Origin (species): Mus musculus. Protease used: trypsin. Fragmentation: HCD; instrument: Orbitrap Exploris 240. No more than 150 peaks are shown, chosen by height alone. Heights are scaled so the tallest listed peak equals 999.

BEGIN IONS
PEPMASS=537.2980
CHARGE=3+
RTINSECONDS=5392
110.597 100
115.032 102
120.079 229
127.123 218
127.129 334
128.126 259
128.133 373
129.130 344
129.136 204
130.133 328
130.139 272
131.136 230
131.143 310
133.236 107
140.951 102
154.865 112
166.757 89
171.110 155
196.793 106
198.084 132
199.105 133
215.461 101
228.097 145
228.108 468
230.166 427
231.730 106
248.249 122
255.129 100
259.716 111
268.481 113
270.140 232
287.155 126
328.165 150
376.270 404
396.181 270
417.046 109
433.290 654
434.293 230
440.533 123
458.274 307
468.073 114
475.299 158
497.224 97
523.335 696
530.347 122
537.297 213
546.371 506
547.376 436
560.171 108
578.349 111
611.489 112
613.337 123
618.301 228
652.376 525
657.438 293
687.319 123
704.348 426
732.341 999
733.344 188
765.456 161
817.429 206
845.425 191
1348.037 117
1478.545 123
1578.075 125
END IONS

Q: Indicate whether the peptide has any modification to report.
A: Yes, the peptide is modified: a TMT 6/10/11-plex tag on the N-terminus, carbamidomethylation on C3 and a TMT 6/10/11-plex tag on K9.

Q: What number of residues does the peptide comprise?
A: It has 9 residues.

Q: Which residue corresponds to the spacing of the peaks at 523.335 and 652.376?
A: Observed 129.041, residue mass 129.043, matched to glutamate (E).

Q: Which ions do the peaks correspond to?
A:
y(1)+ +K[TMT6plex]	376.270
y(2)+ +F	523.335
y(3)+ +E	652.376
y(4)+ +L	765.456
b(2)+ +[TMT6plex]-ID	458.274
b(3)+ +C[Carbamidomethyl]	618.301
b(4)+ +N	732.341
b(5)+ +L	845.425
a(4)+	704.348
a(5)+	817.429
precursor+++	537.297
F immonium	120.079
cleaved tag	230.166
tag reporter	127.123
tag reporter	127.129
tag reporter	128.126
tag reporter	128.133
tag reporter	129.130
tag reporter	129.136
tag reporter	130.133
tag reporter	130.139
tag reporter	131.136
tag reporter	131.143
b(4)+ isotope	733.344

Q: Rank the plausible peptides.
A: [TMT6plex]-IDC[Carbamidomethyl]NLLEFK[TMT6plex] (confidence 0.99)

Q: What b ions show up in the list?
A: b2, b3, b4 and b5.